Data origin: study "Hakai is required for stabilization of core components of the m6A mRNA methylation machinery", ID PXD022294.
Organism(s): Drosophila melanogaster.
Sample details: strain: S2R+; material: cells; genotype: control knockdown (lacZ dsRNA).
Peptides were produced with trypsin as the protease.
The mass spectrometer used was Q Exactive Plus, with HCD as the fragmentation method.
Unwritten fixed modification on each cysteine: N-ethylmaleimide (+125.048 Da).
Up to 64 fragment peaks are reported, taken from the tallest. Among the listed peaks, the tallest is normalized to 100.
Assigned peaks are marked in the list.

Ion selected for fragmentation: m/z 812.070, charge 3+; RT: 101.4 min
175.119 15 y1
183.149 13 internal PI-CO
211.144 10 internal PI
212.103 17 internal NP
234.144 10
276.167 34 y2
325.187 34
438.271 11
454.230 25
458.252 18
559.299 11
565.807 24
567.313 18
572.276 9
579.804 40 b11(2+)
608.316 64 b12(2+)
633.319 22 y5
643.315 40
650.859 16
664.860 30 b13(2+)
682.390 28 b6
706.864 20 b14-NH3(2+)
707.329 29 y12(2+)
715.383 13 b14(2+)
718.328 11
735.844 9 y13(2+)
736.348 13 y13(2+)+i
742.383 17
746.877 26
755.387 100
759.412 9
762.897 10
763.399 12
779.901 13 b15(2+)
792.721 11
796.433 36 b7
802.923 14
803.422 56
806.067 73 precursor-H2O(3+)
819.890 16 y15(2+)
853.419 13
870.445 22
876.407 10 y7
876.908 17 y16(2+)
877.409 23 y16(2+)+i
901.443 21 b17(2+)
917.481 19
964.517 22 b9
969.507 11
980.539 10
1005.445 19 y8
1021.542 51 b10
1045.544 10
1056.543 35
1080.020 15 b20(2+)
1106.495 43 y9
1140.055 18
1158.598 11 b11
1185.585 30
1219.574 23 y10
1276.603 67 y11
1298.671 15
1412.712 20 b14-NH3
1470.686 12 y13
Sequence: RPILSDNPAGHGLTEQDVEETR
Reliability: near certain
Elemental formula: C101H164N32O38; Bond coverage: 12 of 21; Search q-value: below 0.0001; Protein match: Protein MBD-R2 (MBD-R2, Q9VGA4); Organism: Drosophila melanogaster; Residues the ladder does not order: R1-D6, P8-A9, Q16-D17, V18-E20